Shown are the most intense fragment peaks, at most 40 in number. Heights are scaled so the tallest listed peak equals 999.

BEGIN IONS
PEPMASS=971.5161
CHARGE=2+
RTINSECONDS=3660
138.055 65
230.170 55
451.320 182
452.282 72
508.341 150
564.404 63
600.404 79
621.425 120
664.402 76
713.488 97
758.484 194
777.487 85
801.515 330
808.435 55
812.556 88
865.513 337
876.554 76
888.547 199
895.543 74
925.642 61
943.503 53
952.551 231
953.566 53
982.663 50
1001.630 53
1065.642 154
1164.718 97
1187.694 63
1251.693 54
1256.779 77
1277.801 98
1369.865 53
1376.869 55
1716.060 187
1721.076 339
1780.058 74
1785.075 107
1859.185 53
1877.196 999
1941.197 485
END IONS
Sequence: VTNGAFTGEISP(ox)GMIK(tmtpro)
How sure: 55%
Could also be: VTNGAFTGEISPGM(ox)IK(tmtpro) (35%)
Measured neutral mass: 1941.018 Da
Peaks accounted for (best match): 865.513 is y5; 952.551 is y6; 451.320 is y1; 564.404 is y2; 1251.693 is y9

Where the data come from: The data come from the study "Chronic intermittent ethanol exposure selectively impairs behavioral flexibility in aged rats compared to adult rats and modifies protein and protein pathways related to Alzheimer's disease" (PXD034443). The sample comes from Rattus norvegicus. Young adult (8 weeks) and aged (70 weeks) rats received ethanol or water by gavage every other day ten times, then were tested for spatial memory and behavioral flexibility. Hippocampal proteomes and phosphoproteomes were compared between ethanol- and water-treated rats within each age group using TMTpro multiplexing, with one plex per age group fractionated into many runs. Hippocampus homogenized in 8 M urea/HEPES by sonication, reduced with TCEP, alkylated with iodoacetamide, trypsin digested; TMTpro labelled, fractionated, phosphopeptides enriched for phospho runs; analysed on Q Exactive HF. Sample conditions: material: hippocampus; time: young adult (8 weeks old at start); tmt mix: ethanol gavage and water gavage rats; fraction: 24. Proteins were proteolysed with trypsin. Acquisition instrument: Q Exactive HF.